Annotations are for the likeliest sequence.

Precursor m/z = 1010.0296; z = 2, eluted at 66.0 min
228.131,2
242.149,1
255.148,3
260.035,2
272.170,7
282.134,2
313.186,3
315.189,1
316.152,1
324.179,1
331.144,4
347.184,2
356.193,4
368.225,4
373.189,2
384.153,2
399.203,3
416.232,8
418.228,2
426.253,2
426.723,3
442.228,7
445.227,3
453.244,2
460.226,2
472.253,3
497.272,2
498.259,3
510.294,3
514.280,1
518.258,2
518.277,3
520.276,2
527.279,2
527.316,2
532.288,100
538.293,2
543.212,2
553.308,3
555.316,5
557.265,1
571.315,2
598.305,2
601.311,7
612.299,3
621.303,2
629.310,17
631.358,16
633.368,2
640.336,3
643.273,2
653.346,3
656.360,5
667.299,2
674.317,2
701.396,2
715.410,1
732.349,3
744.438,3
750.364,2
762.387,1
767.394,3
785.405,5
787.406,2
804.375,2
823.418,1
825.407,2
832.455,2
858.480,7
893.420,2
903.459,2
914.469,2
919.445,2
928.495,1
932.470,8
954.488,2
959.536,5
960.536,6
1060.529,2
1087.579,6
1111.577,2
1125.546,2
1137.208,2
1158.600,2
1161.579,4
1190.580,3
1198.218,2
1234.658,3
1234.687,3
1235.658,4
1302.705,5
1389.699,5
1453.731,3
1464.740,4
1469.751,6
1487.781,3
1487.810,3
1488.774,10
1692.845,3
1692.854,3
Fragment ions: 272.170 y2 +PR; 532.288 y4 +PY; 631.358 y5 +V; 744.438 y6 +L; 858.480 y7 +N; 959.536 y8 +T; 1087.579 y9 +Q; 1234.658 y10 +F; 1464.740 y12 +TE; 1692.854 y14 +DI; 228.131 b2 +IN; 442.228 b4 +VD; 555.316 b5 +I; 656.360 b6 +T; 785.405 b7 +E; 932.470 b8 +F; 1060.529 b9 +Q; 1161.579 b10 +T; 1487.781 b13 +NLV; 255.148 y2-NH3; 514.280 y4-H2O; 538.293 b5-NH3; 767.394 b7-H2O; 914.469 b8-H2O; 1469.751 b13-H2O; 527.316 a5; 1235.658 y10 M+1
Putative peptide: INVDITEFQTNLVPYPR
Probability: 0.99
Modifications: none
Calculated monoisotopic mass: 2018.0473 Da
Explained intensity: 52%
Backbone bonds with an ion: 13 of 16
Neutral mass: 2018.045 Da
Cleavage: one end was not made by the enzyme
Stretches of unproven order: I1-N2, P14-Y15, P16-R17

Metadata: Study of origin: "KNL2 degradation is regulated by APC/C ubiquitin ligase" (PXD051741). The sample is from Arabidopsis thaliana. Sample conditions: extract: IgG bead affinity purification, in-gel tryptic digest. Cleaved with trypsin. MS/MS acquired on maXis.